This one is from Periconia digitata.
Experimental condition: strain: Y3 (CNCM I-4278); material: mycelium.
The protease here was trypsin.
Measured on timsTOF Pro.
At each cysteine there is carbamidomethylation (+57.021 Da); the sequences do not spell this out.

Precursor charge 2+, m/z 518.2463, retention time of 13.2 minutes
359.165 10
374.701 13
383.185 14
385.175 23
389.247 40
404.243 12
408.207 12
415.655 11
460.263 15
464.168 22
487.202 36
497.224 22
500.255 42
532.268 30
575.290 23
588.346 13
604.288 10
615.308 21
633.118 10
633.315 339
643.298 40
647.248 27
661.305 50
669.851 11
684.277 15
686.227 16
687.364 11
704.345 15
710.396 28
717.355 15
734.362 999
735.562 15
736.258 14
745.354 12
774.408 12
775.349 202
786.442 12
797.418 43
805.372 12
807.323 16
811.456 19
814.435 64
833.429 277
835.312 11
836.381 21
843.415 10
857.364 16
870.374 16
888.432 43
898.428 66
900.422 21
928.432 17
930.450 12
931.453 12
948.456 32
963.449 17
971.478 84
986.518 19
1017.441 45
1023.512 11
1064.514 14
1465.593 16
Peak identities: 389.247 y3, 633.315 y5, 734.362 y6, 833.429 y7, 948.456 y8, 647.248 b6, 615.308 y5-H2O, 930.450 y8-H2O, 931.453 y8-H2O iso1
Best candidate: SDVTDETLR, almost certain
Modifications: none; Theoretical neutral mass: 1034.4880 Da; Error: -9.6 ppm; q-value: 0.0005; Species: Periconia digitata; Precursor neutral mass: 1034.478 Da; Stretches of unproven order: D5-E6, T7-R9